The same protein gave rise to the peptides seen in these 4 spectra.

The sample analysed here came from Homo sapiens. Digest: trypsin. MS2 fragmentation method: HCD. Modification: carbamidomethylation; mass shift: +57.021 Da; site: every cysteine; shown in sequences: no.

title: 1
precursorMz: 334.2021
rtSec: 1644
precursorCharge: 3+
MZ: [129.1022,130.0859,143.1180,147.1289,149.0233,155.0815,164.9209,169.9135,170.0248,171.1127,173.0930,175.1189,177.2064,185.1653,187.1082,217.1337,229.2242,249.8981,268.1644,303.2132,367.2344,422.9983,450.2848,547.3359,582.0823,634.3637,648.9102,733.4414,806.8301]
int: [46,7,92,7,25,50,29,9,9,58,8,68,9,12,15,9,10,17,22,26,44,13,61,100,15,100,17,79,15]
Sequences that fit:
* PGIVSPFKR: 0.99
Ion assignments:
143.12  int(GI-CO)
155.08  b2
171.11  int(GI)
175.12  y1
187.11  int(VS)
217.13  y3-NH3^2
268.16  b3
303.21  y2
367.23  b4
450.28  y3
547.34  y4
634.36  y5
733.44  y6

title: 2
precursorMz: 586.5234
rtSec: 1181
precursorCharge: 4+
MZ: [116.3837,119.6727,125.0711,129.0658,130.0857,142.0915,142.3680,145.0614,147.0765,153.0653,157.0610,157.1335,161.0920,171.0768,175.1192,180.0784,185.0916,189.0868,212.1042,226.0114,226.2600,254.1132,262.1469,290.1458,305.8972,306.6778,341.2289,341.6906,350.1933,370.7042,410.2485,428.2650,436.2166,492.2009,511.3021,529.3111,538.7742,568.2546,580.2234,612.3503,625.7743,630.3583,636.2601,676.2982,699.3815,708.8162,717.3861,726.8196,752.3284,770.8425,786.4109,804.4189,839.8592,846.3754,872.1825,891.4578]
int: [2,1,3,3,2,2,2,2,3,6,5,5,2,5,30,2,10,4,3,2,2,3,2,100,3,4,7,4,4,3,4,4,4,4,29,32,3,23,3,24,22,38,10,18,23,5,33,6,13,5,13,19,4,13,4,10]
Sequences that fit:
* RALSTTSSSTTN[Deamidated]GNRATGSSDDR: 0.98
Ion assignments:
145.06  int(GS)
161.09  int(ST-CO)
171.08  int(ST-H2O)
175.12  y1
189.09  int(ST)
290.15  y2
306.68  b6-H2O^2
341.23  b3
350.19  b7-H2O^2
410.25  b4-H2O
428.27  b4
492.20  y4
511.30  b5-H2O
529.31  b5
538.77  b11-NH3^2
568.25  y11^2
612.35  b6-H2O
625.77  y12^2
630.36  b6
636.26  y6
676.30  y13^2
699.38  b7-H2O
717.39  b7
726.82  y14^2
786.41  b8-H2O
804.42  b8
891.46  b9

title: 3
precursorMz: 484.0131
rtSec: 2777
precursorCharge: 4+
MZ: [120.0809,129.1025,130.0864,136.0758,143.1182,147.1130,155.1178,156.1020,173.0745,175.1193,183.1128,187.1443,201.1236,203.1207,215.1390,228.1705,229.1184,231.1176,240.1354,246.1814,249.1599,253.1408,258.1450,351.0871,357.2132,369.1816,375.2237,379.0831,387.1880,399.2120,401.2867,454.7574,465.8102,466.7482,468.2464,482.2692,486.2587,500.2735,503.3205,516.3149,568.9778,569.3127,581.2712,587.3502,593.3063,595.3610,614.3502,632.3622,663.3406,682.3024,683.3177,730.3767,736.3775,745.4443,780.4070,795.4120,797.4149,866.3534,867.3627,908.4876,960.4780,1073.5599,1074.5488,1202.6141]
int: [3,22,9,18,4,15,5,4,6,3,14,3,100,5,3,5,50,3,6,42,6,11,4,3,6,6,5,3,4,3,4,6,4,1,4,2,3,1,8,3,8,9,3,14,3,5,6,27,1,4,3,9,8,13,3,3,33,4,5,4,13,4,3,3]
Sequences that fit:
* VEPDRLLSDYIEKEVK: 0.95
Ion assignments:
129.10  y1-H2O
130.09  y1-NH3
136.08  immonium Y
147.11  y1
201.12  a2
228.17  y2-H2O
229.12  b2
240.14  int(EK-H2O)
246.18  y2
258.15  int(EK)
357.21  y3-H2O
375.22  y3
387.19  int(EKE)
454.76  y7^2
482.27  int(PDRL)
486.26  int(EKEV)
500.27  int(IEKE)
503.32  y4
568.98  y14^3
569.31  y14^3 13C
595.36  int(PDRLL)
614.35  y5-H2O
632.36  y5
745.44  y6

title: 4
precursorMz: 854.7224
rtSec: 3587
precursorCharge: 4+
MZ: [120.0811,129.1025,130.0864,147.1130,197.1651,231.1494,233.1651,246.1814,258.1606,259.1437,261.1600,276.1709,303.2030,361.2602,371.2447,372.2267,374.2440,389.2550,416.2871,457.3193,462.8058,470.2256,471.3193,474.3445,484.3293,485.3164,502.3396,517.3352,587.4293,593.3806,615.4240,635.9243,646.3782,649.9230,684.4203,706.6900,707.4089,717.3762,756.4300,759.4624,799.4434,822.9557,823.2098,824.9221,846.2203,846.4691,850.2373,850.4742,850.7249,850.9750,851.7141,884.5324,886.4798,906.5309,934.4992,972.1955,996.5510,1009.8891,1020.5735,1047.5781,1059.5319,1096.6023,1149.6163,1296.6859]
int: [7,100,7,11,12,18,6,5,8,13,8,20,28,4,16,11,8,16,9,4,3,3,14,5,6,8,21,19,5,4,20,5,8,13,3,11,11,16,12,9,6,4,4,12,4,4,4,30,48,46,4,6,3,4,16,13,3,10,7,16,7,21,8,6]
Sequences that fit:
* KFLLLGLRPFIPEKDSQHFENFLETIGVK: 0.99
Ion assignments:
120.08  immonium F
129.10  y1-H2O
130.09  y1-NH3
147.11  y1
233.17  int(FL-CO)
246.18  y2
258.16  b2-H2O
259.14  b2-NH3
261.16  int(FL)
276.17  b2
303.20  y3
361.26  a3
371.24  b3-H2O
372.23  b3-NH3
374.24  int(FLL)
389.26  b3
416.29  y4
462.81  b8-NH3^2
470.23  int(PEKD)
471.32  b8^2
474.34  a4
484.33  b4-H2O
485.32  b4-NH3
502.34  b4
517.34  y5
587.43  a5
593.38  b10^2
615.42  b5
646.38  y6
649.92  b11^2
706.69  y18^3
707.41  b18^3
717.38  y12^2
756.43  b19^3
759.46  y7
799.44  b20^3
824.92  y14^2
850.47  precursor-NH3^4
850.72  precursor-NH3^4 13C
850.98  precursor-NH3^4 13C2
884.53  b15^2
886.48  b22^3
906.53  y8
934.50  y24^3
972.20  y25^3
1009.89  y26^3
1020.57  y9
1047.58  y27^3
1059.53  y18^2
1096.60  y28^3
1149.62  y10
1296.69  y11

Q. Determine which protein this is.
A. Cerebral cavernous malformations 2 protein (CCM2, Q9BSQ5).

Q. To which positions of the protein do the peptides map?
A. PGIVSPFKR (11-19), VEPDRLLSDYIEKEVK (53-68), KFLLLGLRPFIPEKDSQHFENFLETIGVK (347-375), RALSTTSSSTTNGNRATGSSDDR (390-412).

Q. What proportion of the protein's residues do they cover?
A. 77/444 residues (17%).